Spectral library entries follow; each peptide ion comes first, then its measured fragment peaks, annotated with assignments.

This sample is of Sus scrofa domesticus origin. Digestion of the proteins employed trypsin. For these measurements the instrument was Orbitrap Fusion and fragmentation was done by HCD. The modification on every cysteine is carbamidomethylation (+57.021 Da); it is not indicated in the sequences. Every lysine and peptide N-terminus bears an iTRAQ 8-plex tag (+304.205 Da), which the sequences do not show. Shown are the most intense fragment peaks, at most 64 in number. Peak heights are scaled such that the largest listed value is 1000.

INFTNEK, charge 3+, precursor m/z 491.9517
110.071; 64
129.066; 47
133.061; 486
139.087; 101
141.094; 228
143.101; 173
145.100; 73
145.110; 77
147.110; 221
149.117; 95
153.107; 356
157.097; 45
159.104; 81
161.111; 47
163.111; 42
175.120; 66
186.089; 49
187.072; 57
201.181; 195
203.102; 35
203.184; 313
204.098; 39
205.191; 139
216.098; 61
219.192; 151
221.128; 39
221.194; 221
223.201; 106
226.082; 52
234.123; 62
245.093; 36
262.151; 54
304.225; 85
305.207; 415
329.692; 33
345.159; 44
359.214; 37
390.297; 155 (a1)
404.276; 46
417.292; 44
418.292; 878 (b1)
451.313; 403 (y1)
487.313; 106
504.339; 109 (a2)
505.327; 96
531.330; 54
532.335; 1000 (b2)
562.347; 95 (y2-H2O)
564.359; 34
574.345; 163
580.358; 125 (y2)
592.357; 197
651.408; 132 (a3)
677.374; 122 (y3-NH3)
679.403; 166 (b3)
694.399; 156 (y3)
705.386; 41
723.397; 64
762.432; 57 (b4-H2O)
778.418; 40 (y4-NH3)
780.419; 224
795.452; 33 (y4)
823.458; 40
851.457; 37
Confidence: confident

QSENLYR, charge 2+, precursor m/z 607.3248
136.076; 326 (imm Y)
139.087; 160
141.094; 317
143.101; 237
145.100; 85
145.110; 119
147.110; 319
149.117; 153
157.097; 108
158.093; 162 (y1-NH3)
159.104; 226
161.111; 120
175.119; 794 (y1)
201.181; 482
203.184; 698
205.190; 321
206.093; 90
219.192; 247
221.194; 371
223.201; 171
305.207; 278
321.156; 247 (y2-NH3)
331.125; 123 (SEN internal)
338.182; 171 (y2)
405.271; 138 (a1)
418.291; 87
433.266; 764 (b1)
442.154; 77
451.325; 155
520.298; 93 (b2)
535.297; 82
548.279; 116 (y4-NH3)
552.362; 122
555.243; 90
565.306; 318 (y4)
598.811; 91 (prec-NH3^2+)
649.341; 174 (b3)
661.379; 169
667.390; 79
676.342; 79 (y5-H2O)
694.353; 138 (y5)
762.422; 127
763.384; 554 (b4)
780.457; 126
781.382; 460 (y6)
791.363; 103
848.479; 120 (a5)
876.472; 197 (b5)
890.522; 93
891.425; 247
892.418; 358
908.533; 479
909.435; 1000
993.452; 111
994.490; 78
995.463; 92
1048.618; 81
1049.531; 154
1050.522; 148
1065.530; 173
1066.580; 120
1067.537; 485
1069.543; 311
1071.544; 176
Confidence: confident

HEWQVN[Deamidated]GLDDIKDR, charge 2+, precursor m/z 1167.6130
139.087; 134
141.093; 186
143.101; 184
145.099; 86
145.110; 67
147.109; 123
149.117; 103
157.096; 67
159.103; 98
161.110; 94
163.111; 71
173.453; 216
173.473; 291
175.119; 312 (y1)
201.180; 181
203.184; 259
205.190; 136
219.191; 170
221.193; 166
223.201; 77
297.281; 70
305.208; 229
323.226; 68
363.722; 68
414.273; 273 (a1)
442.268; 571 (b1)
451.314; 150
526.382; 68
543.311; 132 (a2)
565.366; 82
571.308; 385 (b2)
696.366; 68
713.397; 108
729.391; 124 (a3)
757.394; 204 (b3)
769.270; 71
835.521; 422 (y4)
857.449; 76 (a4)
868.435; 69 (b4-NH3)
885.454; 307 (b4)
923.518; 151
933.523; 118 (y5-NH3)
950.553; 268 (y5)
951.544; 109
956.529; 91
965.223; 69
984.508; 120 (b5)
1047.195; 68
1051.463; 155
1052.457; 290
1053.473; 134
1061.583; 122
1099.538; 311 (b6)
1158.617; 75 (prec-H2O^2+)
1218.671; 76 (y8-NH3)
1235.683; 1000 (y8)
1333.648; 70
1350.709; 258 (y9)
1449.777; 141 (y10)
1499.677; 70 (b10)
1635.352; 80
1675.977; 74
1785.885; 71
1945.732; 72
Confidence: confident